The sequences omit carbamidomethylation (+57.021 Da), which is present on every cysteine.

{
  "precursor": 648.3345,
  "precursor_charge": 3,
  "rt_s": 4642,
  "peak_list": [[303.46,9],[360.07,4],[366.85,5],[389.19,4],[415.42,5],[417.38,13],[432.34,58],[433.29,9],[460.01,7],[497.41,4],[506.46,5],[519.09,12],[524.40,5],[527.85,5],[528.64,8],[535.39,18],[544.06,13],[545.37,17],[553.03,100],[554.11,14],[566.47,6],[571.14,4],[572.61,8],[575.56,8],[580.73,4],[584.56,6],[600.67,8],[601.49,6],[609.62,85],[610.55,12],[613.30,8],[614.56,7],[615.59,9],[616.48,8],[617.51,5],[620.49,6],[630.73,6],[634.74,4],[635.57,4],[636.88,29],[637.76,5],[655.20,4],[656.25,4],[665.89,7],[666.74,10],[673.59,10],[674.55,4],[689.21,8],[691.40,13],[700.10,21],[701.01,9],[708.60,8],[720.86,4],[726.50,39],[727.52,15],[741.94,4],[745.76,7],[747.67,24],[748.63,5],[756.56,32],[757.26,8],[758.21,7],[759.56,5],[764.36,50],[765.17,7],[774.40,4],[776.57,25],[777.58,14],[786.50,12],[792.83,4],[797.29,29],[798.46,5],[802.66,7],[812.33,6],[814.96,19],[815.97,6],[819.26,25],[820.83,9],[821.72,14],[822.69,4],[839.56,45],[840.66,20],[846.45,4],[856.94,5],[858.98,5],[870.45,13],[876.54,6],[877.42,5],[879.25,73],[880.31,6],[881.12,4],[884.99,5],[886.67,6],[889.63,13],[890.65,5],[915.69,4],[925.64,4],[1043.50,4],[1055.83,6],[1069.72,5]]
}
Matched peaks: -
Top hit: unassigned
Neutral mass: 1941.982 Da

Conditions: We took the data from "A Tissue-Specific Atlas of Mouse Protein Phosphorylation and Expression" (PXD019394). Source organism: Mus musculus. Recorded for this sample: run type: fraction series; material: brain; extract: whole proteome, in-gel tryptic digest; fraction: 8. Cleaved with trypsin. Instrument: LTQ Orbitrap (fragmentation by CID). MS2 resolution: low (0.5 m/z tolerance).